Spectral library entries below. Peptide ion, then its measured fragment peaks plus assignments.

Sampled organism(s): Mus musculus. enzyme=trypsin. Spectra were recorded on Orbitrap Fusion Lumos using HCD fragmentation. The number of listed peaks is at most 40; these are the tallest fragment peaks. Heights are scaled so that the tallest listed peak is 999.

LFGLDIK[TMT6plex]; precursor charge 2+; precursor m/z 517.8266
<peaks>
120.081 , 604 <imm F>
136.076 , 29
143.118 , 102 <GL-28 internal>
171.113 , 43 <GL internal>
177.102 , 24 <FG-28 internal>
178.201 , 23
183.113 , 18
201.123 , 43 <LD-28 internal>
205.097 , 85 <FG internal>
229.118 , 29 <LD internal>
230.170 , 190 <tag ion>
233.165 , 699 <a2>
261.160 , 256 <b2>
273.160 , 24
286.140 , 89 <GLD internal>
290.186 , 18 <a3>
300.171 , 14 <b3-18>
301.228 , 16
318.181 , 307 <b3>
331.255 , 13
359.249 , 18 <y1-17>
376.276 , 836 <y1>
386.244 , 13
386.261 , 16
403.271 , 25
433.209 , 76 <FGLD internal>
443.193 , 22
466.277 , 13
489.360 , 999 <y2>
499.345 , 15
501.271 , 15
586.377 , 38 <y3-18>
587.361 , 13 <y3-17>
604.387 , 995 <y3>
614.371 , 13
717.471 , 165 <y4>
739.455 , 18
756.482 , 28 <y5-18>
774.492 , 959 <y5>
921.561 , 77 <y6>
</peaks>
Estimated confidence: probable, 95%

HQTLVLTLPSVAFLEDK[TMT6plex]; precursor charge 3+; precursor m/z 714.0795
<peaks>
120.081 , 292 <imm F>
167.082 , 195 <PS-18 internal>
178.201 , 292
185.092 , 122 <PS internal>
230.170 , 428 <tag ion>
233.165 , 90
266.125 , 155 <b2>
266.150 , 178 <PSV-18 internal>
284.161 , 144 <PSV internal>
300.156 , 94
355.198 , 113 <PSVA internal>
376.276 , 999 <y1>
388.227 , 181 <b7-18^2>
444.769 , 132 <b8-18^2>
480.257 , 151 <b4>
489.360 , 404
491.303 , 456 <y2>
579.326 , 371 <b5>
602.335 , 121 <y3-18>
602.444 , 164
617.383 , 105
620.346 , 818 <y3>
647.340 , 97
656.344 , 213
692.409 , 301 <b6>
716.487 , 246
733.430 , 504 <y4>
775.446 , 578 <b7-18>
793.457 , 296 <b7>
844.546 , 269
880.498 , 414 <y5>
888.530 , 349 <b8-18>
906.541 , 492 <b8>
951.535 , 281 <y6>
1014.651 , 257
1072.615 , 168 <b10-18>
1234.688 , 101 <y9>
1269.582 , 174
1271.590 , 125
1272.589 , 320
</peaks>
Estimated confidence: secure, 99%

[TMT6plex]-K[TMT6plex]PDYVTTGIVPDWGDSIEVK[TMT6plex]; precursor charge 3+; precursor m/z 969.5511
<peaks>
120.081 , 304
165.102 , 185
178.200 , 179
199.180 , 428
226.119 , 263
227.175 , 550
230.170 , 286 <tag ion>
276.134 , 268
327.166 , 192
376.276 , 591 <y1>
398.203 , 172
400.258 , 270 <b3^2>
447.313 , 375
475.344 , 136 <y2>
531.324 , 133 <b5^2>
560.397 , 190
581.847 , 152 <b6^2>
587.428 , 212 <b1>
604.387 , 244 <y3>
647.429 , 443
651.876 , 272 <b8-18^2>
660.882 , 839 <b8^2>
703.427 , 160
717.424 , 151 <b9^2>
776.471 , 297
799.508 , 133 <b3>
804.502 , 201 <y5>
939.534 , 690
976.551 , 156 <y7>
1038.603 , 352
1039.605 , 360
1109.639 , 217
1110.643 , 264
1162.629 , 144 <y8>
1210.686 , 199
1211.689 , 323
1320.755 , 210 <b8>
1374.708 , 400 <y10>
1435.797 , 389
1436.801 , 999
</peaks>
Estimated confidence: probable, 90%

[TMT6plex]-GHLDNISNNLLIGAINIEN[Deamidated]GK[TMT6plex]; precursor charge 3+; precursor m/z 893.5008
<peaks>
200.139 , 87 <NI-28 internal>
228.134 , 87 <NI internal>
230.170 , 232 <tag ion>
376.276 , 124 <y1>
383.706 , 414 <b5^2>
424.252 , 169 <b2>
426.251 , 225
433.297 , 785 <y2>
440.248 , 237 <b6^2>
474.759 , 171 <b7-18^2>
483.764 , 124 <b7^2>
531.781 , 183 <b8-18^2>
537.335 , 142 <b3>
540.294 , 103
540.787 , 251 <b8^2>
548.325 , 299 <y3>
575.297 , 129
583.810 , 172
589.296 , 258 <b9-17^2>
597.807 , 999 <b9^2>
631.839 , 122
640.853 , 94
645.839 , 110 <b10-17^2>
652.362 , 296 <b4>
654.349 , 645 <b10^2>
677.367 , 537 <y4>
766.405 , 372 <b5>
790.451 , 222 <y5>
851.493 , 131 <a6>
879.488 , 405 <b6>
887.467 , 88 <y6-17>
904.494 , 415 <y6>
966.520 , 140 <b7>
1017.577 , 177 <y7>
1080.564 , 128 <b8>
1088.614 , 86 <y8>
1145.636 , 392 <y9>
1194.606 , 194 <b9>
1258.721 , 177 <y10>
1307.691 , 123 <b10>
</peaks>
Estimated confidence: secure, 99%